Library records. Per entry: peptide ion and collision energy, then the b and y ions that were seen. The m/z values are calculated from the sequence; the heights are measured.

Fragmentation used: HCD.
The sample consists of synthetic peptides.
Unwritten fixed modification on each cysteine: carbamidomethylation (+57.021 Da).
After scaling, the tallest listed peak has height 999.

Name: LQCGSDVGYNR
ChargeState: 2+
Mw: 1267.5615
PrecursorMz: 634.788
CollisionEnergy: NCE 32
moz: [175.119,242.150,289.162,402.181,452.225,509.247,514.217,578.246,608.315,723.342,760.329,810.374,867.396,1027.426,1155.485]
intensity: [58,418,38,71,35,275,72,54,216,95,24,109,363,999,21]
label: ["y1","b2","y2","b3","y3","y4","y9 2+","y10 2+","y5","y6","b7","y7","y8","y9","y10"]

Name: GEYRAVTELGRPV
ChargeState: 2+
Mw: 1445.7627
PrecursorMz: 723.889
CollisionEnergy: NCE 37
moz: [187.071,215.139,350.135,371.240,428.262,453.719,506.236,541.346,549.325,577.273,616.823,630.857,665.349,670.388,676.341,695.378,771.436,777.389,870.504,906.432,941.541,1019.516,1076.537]
intensity: [87,661,27,31,80,17,131,242,20,23,559,999,23,84,64,10,312,51,197,288,357,71,104]
label: ["b2","y2","b3","y3","y4","b8 2+","b4","y5","y10 2+","b5","b11 2+","y11 2+","b12 2+","y6","b6","y12 2+","y7","b7","y8","b8","y9","b9","b10"]

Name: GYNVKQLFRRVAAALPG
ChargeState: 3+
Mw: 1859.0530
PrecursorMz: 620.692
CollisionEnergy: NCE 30
moz: [173.092,221.092,286.176,335.135,649.888,713.936,716.912,752.431,763.470,787.949,820.491,844.491]
intensity: [943,21,22,33,18,82,8,24,55,344,134,999]
label: ["y2","b2","y3","b3","y12 2+","y13 2+","b12 2+","b13 2+","y14 2+","b14 2+","y15 2+","b15 2+"]

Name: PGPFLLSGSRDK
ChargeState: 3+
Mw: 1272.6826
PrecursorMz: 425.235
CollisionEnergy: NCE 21
moz: [147.113,155.081,281.651,325.167,381.709,399.203,418.241,438.251,505.273,511.785,512.287,560.311,562.294,564.296,588.822,625.371,649.326,712.403,762.410,875.495,1022.563]
intensity: [35,171,39,282,140,173,7,45,50,55,788,775,287,108,999,166,814,6,141,26,6]
label: ["y1","b2","y5 2+","y6 2+","y7 2+","b4","y3","y8 2+","y4","y9 2+","b5","y10 2+","y5","b11 2+","y11 2+","b6","y6","b7","y7","y8","y9"]

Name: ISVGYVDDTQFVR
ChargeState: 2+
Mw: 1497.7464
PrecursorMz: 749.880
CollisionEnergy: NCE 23
moz: [175.119,201.123,274.187,300.192,357.213,421.256,490.246,520.277,549.314,571.777,600.288,619.345,649.822,693.338,734.372,765.389,849.399,880.416,950.447,979.484,1078.505,1142.548,1199.569,1225.573,1298.638,1324.642,1385.670]
intensity: [176,320,95,54,216,137,35,233,82,95,100,122,999,280,51,206,38,930,13,993,18,323,876,15,152,23,82]
label: ["y1","b2","y2","b3","b4","y3","y8 2+","b5","y4","y9 2+","y10 2+","b6","y11 2+","y12 2+","b7","y6","b8","y7","b9","y8","b10","y9","y10","b11","y11","b12","y12"]